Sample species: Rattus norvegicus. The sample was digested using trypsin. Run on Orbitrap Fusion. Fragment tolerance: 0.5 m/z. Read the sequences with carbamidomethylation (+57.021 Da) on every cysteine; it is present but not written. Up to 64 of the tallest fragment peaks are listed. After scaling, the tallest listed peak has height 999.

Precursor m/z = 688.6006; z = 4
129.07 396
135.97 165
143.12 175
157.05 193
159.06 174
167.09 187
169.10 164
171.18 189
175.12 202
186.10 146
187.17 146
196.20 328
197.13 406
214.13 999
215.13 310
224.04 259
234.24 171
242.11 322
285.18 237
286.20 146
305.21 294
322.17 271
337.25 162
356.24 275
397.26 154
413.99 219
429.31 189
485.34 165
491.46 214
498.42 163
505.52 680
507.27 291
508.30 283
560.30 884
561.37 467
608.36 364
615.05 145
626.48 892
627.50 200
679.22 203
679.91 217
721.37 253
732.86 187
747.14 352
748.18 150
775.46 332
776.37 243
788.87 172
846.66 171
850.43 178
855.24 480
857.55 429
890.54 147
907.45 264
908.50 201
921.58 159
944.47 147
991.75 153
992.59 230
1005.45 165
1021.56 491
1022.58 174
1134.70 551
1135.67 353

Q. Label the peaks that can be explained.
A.
mz,ion
305.21,y3 +SAK
560.30,y6 +PGT
337.25,y7(2+) +L
857.55,y9 +PS
429.31,y9(2+)
944.47,y10 +S
214.13,b2 +GR
775.46,b7
505.52,b9(2+) +PH
626.48,b11(2+) +LE
747.14,b13(2+) +LQ
855.24,b15(2+) +TD
129.07,y1-H2O
197.13,b2-NH3
186.10,a2

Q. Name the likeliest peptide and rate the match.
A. GRPESTFPHLELQTDVSPSLPGTSAK
Match probability: 99%

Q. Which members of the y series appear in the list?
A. y3, y6, y7, y9 and y10.

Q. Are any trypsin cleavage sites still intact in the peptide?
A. No missed sites.